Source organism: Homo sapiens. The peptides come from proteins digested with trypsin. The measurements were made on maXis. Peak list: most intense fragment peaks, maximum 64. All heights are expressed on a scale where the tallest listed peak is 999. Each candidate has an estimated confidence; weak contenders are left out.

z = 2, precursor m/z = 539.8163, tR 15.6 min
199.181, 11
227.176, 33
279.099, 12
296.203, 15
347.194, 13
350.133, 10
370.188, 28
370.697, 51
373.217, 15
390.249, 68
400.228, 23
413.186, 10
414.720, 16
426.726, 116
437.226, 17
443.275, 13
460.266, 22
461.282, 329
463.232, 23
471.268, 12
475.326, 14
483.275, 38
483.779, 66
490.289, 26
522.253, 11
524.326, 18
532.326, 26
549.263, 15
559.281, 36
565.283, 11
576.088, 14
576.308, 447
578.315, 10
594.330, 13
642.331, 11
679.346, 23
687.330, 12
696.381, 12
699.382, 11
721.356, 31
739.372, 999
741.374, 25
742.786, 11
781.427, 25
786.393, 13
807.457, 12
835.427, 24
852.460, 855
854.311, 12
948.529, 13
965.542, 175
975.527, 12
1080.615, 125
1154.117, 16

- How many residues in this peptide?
  10 residues in total.

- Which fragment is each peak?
  347.19 = y3 +SLQ; 576.31 = y6 +AAS; 739.37 = y7 +Y; 852.46 = y8 +I; 965.54 = y9 +L; 227.18 = b2 +LL; 559.28 = y6-NH3; 721.36 = y7-H2O; 835.43 = y8-NH3; 948.53 = y9-NH3; 199.18 = a2; 461.28 = internal LIYA

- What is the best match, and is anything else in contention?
  LLIYAASSLQ
How sure: probable, 90%
Could also be: none found